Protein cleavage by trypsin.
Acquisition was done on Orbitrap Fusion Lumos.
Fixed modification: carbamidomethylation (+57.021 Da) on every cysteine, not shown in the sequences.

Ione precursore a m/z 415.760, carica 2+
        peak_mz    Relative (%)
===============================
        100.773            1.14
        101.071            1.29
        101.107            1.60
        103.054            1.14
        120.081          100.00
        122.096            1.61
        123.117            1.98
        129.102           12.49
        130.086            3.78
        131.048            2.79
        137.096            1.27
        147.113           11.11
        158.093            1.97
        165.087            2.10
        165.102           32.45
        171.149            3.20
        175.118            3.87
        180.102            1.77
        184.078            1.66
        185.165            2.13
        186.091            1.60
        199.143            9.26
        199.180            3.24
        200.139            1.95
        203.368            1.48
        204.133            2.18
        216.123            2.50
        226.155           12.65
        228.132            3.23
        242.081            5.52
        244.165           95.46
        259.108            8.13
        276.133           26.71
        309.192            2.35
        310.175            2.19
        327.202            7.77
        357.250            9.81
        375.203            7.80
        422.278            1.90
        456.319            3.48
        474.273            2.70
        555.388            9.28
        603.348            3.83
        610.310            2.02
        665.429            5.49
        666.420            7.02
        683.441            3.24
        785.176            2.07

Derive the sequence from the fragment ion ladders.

Precursor (2+) at m/z 415.760: neutral mass 829.505 Da.

y ions in order from the C-terminus, measured from water plus a proton (19.018):
y1 147.113: +128.095 = K
y2 244.165: +97.052 = P
y3 357.250: +113.085 = L/I
y4 456.319: +99.069 = V
y5 555.388: +99.069 = V
y6 683.441: +128.053 = Q
MH+ minus the last y ion: 147.07 = F

b series | from N-terminus | start H+ (1.007):
b2 276.133: +275.126 = possibly F + Q, or K + M(+15.99) (order not shown)
b3 375.203: +99.070 = V
b4 474.273: +99.070 = V
Going from the last b ion to the whole peptide (MH+ minus water): 338.23 = residues left unassigned

The matching peptide is FQVVIPK; 829.506 Da is its calculated mass. The steps do not tell L from I, so the letters chosen there are not shown by the ladders.

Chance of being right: 0.99
Annotation:
imm F 120.081
y2 244.165
b2 276.133
y2-H2O 226.155
y1-H2O 129.102
y1 147.113
y3 357.250
y5 555.388
int. VV 199.143
b2-NH3 259.108
b3 375.203
int. QVV 327.202
y6-NH3 666.420
y1-NH3 130.086
y4 456.319
y6 683.441
int. VV-CO 171.149
b4 474.273
imm K 101.107
imm Q 101.071